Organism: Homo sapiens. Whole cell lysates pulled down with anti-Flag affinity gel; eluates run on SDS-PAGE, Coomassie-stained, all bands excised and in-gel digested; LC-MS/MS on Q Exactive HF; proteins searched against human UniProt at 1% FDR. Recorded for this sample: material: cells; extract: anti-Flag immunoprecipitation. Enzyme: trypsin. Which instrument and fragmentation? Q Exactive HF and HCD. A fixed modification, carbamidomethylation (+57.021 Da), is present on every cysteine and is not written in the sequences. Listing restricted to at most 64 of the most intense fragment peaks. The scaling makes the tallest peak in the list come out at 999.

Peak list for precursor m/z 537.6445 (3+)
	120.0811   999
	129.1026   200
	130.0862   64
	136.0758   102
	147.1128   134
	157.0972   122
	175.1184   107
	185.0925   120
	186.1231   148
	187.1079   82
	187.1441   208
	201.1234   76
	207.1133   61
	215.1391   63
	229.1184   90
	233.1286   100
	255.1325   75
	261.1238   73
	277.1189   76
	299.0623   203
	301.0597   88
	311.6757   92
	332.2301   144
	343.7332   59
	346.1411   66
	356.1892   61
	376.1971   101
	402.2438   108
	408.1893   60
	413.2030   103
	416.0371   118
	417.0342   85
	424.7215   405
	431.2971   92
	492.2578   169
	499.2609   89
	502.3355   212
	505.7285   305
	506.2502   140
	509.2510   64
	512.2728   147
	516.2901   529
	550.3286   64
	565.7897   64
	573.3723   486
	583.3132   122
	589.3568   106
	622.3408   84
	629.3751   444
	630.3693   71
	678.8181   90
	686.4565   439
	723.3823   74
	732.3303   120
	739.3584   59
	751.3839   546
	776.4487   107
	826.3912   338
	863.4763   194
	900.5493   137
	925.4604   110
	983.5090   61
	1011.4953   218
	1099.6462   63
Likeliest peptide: SPVEVAQDVLAAVGKK
Certainty: 99%
Intensity explained: 31% | Bonds covered: 12 of 15 | Source protein: Dehydrogenase/reductase SDR family member 7B (DHRS7B, Q6IAN0)
What each peak is:
	120.0811   999 = ?
	129.1026   200 = y1-H2O
	130.0862   64 = y1-NH3
	136.0758   102 = ?
	147.1128   134 = y1
	157.0972   122 = a2
	175.1184   107 = ?
	185.0925   120 = b2
	186.1231   148 = ?
	187.1079   82 = ?
	187.1441   208 = ?
	201.1234   76 = ?
	207.1133   61 = ?
	215.1391   63 = ?
	229.1184   90 = ?
	233.1286   100 = ?
	255.1325   75 = ?
	261.1238   73 = ?
	277.1189   76 = ?
	299.0623   203 = ?
	301.0597   88 = ?
	311.6757   92 = ?
	332.2301   144 = y3
	343.7332   59 = y7 2+
	346.1411   66 = ?
	356.1892   61 = ?
	376.1971   101 = ?
	402.2438   108 = ?
	408.1893   60 = ?
	413.2030   103 = b4
	416.0371   118 = ?
	417.0342   85 = ?
	424.7215   405 = ?
	431.2971   92 = y4
	492.2578   169 = ?
	499.2609   89 = ?
	502.3355   212 = y5
	505.7285   305 = ?
	506.2502   140 = ?
	509.2510   64 = ?
	512.2728   147 = b5
	516.2901   529 = ?
	550.3286   64 = y11 2+
	565.7897   64 = ?
	573.3723   486 = y6
	583.3132   122 = b6
	589.3568   106 = ?
	622.3408   84 = ?
	629.3751   444 = ?
	630.3693   71 = ?
	678.8181   90 = ?
	686.4565   439 = y7
	723.3823   74 = ?
	732.3303   120 = ?
	739.3584   59 = ?
	751.3839   546 = ?
	776.4487   107 = ?
	826.3912   338 = b8
	863.4763   194 = ?
	900.5493   137 = y9
	925.4604   110 = b9
	983.5090   61 = ?
	1011.4953   218 = ?
	1099.6462   63 = y11